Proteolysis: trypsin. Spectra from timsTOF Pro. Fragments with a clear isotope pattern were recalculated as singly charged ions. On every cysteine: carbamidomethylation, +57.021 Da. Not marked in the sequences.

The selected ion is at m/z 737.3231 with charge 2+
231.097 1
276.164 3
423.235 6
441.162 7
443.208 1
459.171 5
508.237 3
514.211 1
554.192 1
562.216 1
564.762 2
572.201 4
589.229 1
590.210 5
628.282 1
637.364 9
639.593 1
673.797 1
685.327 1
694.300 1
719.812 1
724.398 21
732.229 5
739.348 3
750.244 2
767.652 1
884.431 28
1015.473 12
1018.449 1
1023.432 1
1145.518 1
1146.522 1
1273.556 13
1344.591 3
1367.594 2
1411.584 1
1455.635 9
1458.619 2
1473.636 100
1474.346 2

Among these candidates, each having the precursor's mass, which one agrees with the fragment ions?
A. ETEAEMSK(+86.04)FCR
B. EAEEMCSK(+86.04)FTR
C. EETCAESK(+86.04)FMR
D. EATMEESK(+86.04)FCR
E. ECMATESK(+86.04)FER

B.

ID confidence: high, 90%
Fragment ions:
* 276.164 = y2
* 423.235 = y3
* 441.162 = b4-H2O
* 459.171 = b4
* 508.237 = y7++
* 562.216 = a5
* 572.201 = b5-H2O
* 590.210 = b5
* 628.282 = y9-H2O++
* 637.364 = y4
* 724.398 = y5
* 732.229 = b6-H2O
* 750.244 = b6
* 884.431 = y6
* 1015.473 = y7
* 1273.556 = y9
* 1344.591 = y10
* 1473.636 = prec